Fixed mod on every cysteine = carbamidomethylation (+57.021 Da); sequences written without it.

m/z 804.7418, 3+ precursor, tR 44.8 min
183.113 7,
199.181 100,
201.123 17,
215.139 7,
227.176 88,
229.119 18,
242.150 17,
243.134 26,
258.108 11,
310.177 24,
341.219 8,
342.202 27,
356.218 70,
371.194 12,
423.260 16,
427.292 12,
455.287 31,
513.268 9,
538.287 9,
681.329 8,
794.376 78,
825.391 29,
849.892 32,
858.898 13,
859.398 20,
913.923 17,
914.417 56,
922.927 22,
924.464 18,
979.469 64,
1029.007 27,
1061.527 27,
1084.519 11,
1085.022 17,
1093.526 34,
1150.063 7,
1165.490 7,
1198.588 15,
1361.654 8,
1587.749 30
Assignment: ILEVLQEPEYHHVSAEDLYK (99%)
Elemental formula: C110H166N26O35; Precursor error: +1.1 ppm; Bonds covered: 14 of 19; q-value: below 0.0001; Source protein: Ferric uptake regulation protein (fur, A0A6L9JJE1); Position in protein: 22-41; Species: Photorhabdus laumondii; Observed mass: 2411.204 Da; Stretches of unproven order: P8-E9, V13-E16, Y19-K20
Annotated peaks: 310.177 is y2, 423.260 is y3, 538.287 is y4, 924.464 is y8, 1061.527 is y9, 1198.588 is y10, 1361.654 is y11, 681.329 is y11(2+), 1587.749 is y13, 794.376 is y13(2+), 858.898 is y14(2+), 922.927 is y15(2+), 979.469 is y16(2+), 1029.007 is y17(2+), 1093.526 is y18(2+), 1150.063 is y19(2+), 227.176 is b2, 356.218 is b3, 455.287 is b4, 849.892 is y14-18(2+), 913.923 is y15-18(2+), 914.417 is y15-17(2+), 1084.519 is y18-18(2+), 199.181 is a2, 427.292 is a4, 201.123 is EV-28 internal, 215.139 is LE-28 internal, 229.119 is EV internal, 242.150 is LQ internal, 243.134 is LE internal, 258.108 is QE internal, 341.219 is VLQ internal, 342.202 is LEV internal, 371.194 is LQE internal, 859.398 is y14(2+) iso1, 1085.022 is y18-18(2+) iso1

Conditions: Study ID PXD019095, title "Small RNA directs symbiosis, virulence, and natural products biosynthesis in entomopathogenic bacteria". Sample species: Photorhabdus laumondii. Digestion: trypsin. The measurements were made on Q Exactive.